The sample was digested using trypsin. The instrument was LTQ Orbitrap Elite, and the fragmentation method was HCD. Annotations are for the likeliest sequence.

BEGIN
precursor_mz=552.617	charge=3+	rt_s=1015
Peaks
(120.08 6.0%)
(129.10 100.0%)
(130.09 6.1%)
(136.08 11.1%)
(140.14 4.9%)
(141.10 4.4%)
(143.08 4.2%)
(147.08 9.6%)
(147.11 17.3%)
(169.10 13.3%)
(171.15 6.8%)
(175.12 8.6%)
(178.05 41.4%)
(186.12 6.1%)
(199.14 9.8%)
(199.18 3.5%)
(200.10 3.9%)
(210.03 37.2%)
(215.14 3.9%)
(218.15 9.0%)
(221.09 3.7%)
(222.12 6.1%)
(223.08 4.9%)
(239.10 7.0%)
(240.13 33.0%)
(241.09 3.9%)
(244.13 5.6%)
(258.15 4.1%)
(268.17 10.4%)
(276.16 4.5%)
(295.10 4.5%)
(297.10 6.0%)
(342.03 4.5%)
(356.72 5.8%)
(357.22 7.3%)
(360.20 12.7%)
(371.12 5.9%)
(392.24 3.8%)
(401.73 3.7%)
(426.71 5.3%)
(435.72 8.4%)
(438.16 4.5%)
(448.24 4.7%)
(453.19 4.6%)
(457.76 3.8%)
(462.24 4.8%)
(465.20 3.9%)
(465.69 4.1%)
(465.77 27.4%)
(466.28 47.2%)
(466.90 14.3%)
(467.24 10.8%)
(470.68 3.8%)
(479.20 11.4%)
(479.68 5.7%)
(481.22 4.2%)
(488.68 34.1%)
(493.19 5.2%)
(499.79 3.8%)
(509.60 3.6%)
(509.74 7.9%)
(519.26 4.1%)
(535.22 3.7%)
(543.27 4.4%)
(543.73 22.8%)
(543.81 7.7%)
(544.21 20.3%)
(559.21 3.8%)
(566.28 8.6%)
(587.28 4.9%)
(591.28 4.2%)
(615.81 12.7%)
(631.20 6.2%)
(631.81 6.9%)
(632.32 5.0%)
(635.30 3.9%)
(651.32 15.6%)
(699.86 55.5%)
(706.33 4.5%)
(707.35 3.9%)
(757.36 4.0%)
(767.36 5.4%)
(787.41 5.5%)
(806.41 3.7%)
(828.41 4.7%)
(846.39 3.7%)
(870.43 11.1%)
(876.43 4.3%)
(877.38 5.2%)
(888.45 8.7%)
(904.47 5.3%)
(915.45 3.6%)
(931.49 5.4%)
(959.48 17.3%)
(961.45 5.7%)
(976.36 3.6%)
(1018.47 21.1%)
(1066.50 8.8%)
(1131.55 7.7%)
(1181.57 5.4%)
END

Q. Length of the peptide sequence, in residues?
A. Its length is 15 residues.

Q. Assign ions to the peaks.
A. {"y1-H2O": 129.10, "y13²⁺": 699.86, "b2-H2O": 240.13, "y9": 1018.47, "y1": 147.11, "y12²⁺": 651.32, "b3-H2O²⁺": 169.10, "y11²⁺": 615.81, "imm(Y)": 136.08, "int PAV": 268.17, "y2": 218.15, "y10²⁺": 566.28, "y9²⁺": 509.74, "y10": 1131.55, "y1-NH3": 130.09, "y8": 961.45, "y7": 767.36, "y8²⁺": 481.22, "b2": 258.15, "y6-NH3": 635.30}

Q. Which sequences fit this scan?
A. EKPAVLGH(cam)DEAAYAK - 90%